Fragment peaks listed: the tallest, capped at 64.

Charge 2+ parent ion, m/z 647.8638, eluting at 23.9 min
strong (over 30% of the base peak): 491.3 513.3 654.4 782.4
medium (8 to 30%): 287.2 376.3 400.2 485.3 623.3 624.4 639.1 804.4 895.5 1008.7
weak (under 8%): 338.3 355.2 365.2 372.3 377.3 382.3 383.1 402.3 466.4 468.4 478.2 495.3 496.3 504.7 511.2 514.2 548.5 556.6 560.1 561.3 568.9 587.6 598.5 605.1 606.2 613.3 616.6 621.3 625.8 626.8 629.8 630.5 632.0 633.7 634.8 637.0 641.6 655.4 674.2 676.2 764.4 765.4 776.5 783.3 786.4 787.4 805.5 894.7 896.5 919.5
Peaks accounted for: 376.3 is y1 +K[TMT6plex] | 491.3 is y2 +D | 654.4 is y3 +Y | 782.4 is y4 +Q | 895.5 is y5 +I | 1008.7 is y6 +L | 568.9 is y7^2+ +Q | 287.2 is b3 +TGQ | 400.2 is b4 +L | 513.3 is b5 +I | 804.4 is b7 +QY | 919.5 is b8 +D | 764.4 is y4-18 | 765.4 is y4-17 | 382.3 is b4-18 | 495.3 is b5-18 | 623.3 is b6-18 | 786.4 is b7-18 | 372.3 is a4 | 485.3 is a5 | 776.5 is a7 | 639.1 is prec-18^2+ | 377.3 is y1 isotope | 514.2 is b5 isotope | 655.4 is y3 isotope | 783.3 is y4 isotope | 805.5 is b7 isotope | 896.5 is y5 isotope
Possible identities: {"TGQLIQYDK[TMT6plex]": "99%"}
Formula: C55[13C]4H96N13[15N]O18; Calculated mass: 1293.7132 Da; Taxon: Mus musculus; Measured neutral mass: 1293.713 Da; Residues the ladder does not order: T1-G2

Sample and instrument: Species listed for the study: Homo sapiens and Mus musculus. Experimental condition: material: sorted blood reticulocytes; method: TMT multiplexed, SPS-MS3 with FAIMS; fraction: BPRP fraction 10. The peptides come from proteins digested with trypsin. The spectra were recorded with CID fragmentation. Fragment masses are of low resolution, good to about 0.5 m/z.